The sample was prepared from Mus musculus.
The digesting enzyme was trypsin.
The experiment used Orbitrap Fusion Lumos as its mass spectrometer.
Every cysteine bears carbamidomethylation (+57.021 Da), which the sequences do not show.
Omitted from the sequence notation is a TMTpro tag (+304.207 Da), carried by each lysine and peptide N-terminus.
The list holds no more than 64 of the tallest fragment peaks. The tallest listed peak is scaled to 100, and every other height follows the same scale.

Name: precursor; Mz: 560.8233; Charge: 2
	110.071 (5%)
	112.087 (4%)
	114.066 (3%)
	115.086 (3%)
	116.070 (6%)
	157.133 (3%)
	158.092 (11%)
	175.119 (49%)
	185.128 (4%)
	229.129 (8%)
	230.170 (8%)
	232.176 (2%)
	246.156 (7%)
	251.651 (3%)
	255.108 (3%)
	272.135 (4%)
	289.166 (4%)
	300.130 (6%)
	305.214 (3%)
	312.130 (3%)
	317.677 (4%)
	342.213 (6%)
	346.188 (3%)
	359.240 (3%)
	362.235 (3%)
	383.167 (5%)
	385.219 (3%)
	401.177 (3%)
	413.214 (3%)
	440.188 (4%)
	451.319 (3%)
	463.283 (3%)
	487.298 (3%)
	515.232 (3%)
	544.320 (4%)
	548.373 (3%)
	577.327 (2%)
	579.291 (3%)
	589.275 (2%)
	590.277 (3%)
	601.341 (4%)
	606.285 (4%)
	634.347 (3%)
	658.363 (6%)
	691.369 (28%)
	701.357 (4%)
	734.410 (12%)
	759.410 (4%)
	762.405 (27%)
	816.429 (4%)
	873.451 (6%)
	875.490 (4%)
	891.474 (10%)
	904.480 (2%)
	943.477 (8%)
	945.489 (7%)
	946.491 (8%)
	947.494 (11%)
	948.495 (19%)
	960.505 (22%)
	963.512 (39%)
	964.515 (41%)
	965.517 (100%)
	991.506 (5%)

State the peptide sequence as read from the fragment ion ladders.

For precursor m/z 560.8233 and charge 2+: neutral mass 1119.632 Da.

With water plus a proton (19.018) as the starting point, the y ladder from the C-terminus reads:
y1 175.119: +156.101 = R
y2 246.156: +71.037 = A
y3 359.240: +113.084 = L/I
y ion 487.298: +128.058 = a gap (could be Q, or A + G, in either order)
y ion 544.320: +57.022 = G
y ion 601.341: +57.021 = G
y ion 658.363: +57.022 = G
y ion 759.410: +101.047 = T
Beyond the last y ion, up to the whole peptide (MH+): 361.23 = G with the terminal +304.21

The b series goes from the N-terminus, and its starting value is a proton (1.007):
b1 362.235: +361.228 = G with the terminal +304.21
b2 463.283: +101.048 = T
b ion 577.327: +114.044 = a mass that would fit N, or G + G
b ion 634.347: +57.020 = G
b ion 691.369: +57.022 = G
b ion 762.405: +71.036 = A
b ion 875.490: +113.085 = L/I
Remaining mass between the last b ion and MH+ - H2O: 227.14 = a gap (could be A + R, or L/I + N, or Q + V, in either order)

It matches GTGGGGALAR, which is 1119.632 Da by calculation. Note that the steps do not separate L from I.

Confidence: 0.99
Marked peaks: immonium R-NH3 = 112.09, y1-NH3 = 158.09, y1 = 175.12, y2-NH3 = 229.13, y2 = 246.16, cleaved tag = 305.21, y3-NH3 = 342.21, y3 = 359.24, b1 = 362.24, b2 = 463.28, y5 = 487.30, y6 = 544.32, b4 = 577.33, y7 = 601.34, b5 = 634.35, y8 = 658.36, b6 = 691.37, a7 = 734.41, y9 = 759.41, b7 = 762.41, b8 = 875.49